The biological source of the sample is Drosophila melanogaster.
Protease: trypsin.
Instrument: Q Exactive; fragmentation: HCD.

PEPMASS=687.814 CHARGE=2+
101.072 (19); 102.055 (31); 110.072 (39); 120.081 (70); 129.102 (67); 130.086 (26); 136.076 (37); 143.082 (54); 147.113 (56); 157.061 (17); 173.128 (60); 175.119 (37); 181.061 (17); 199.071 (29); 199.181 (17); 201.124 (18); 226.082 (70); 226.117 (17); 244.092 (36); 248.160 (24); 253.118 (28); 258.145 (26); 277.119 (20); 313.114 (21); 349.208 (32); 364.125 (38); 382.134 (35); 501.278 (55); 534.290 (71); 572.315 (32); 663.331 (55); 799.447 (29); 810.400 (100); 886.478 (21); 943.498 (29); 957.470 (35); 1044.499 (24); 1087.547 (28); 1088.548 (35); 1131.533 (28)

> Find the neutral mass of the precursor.
That works out to 1373.613 Da: (m/z − 1.00728) × 2.

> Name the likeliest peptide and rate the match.
ENSSFFEGQTTK (0.99)

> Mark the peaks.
{"y1": 147.113, "y2": 248.160, "y3": 349.208, "y5": 534.290, "y6": 663.331, "y7": 810.400, "y8": 957.470, "y9": 1044.499, "y10": 1131.533, "b2": 244.092, "y1-H2O": 129.102, "y1-NH3": 130.086, "b2-H2O": 226.082, "b3-H2O": 313.114, "a1": 102.055, "int FE": 277.119, "Q immonium": 101.072, "F immonium": 120.081}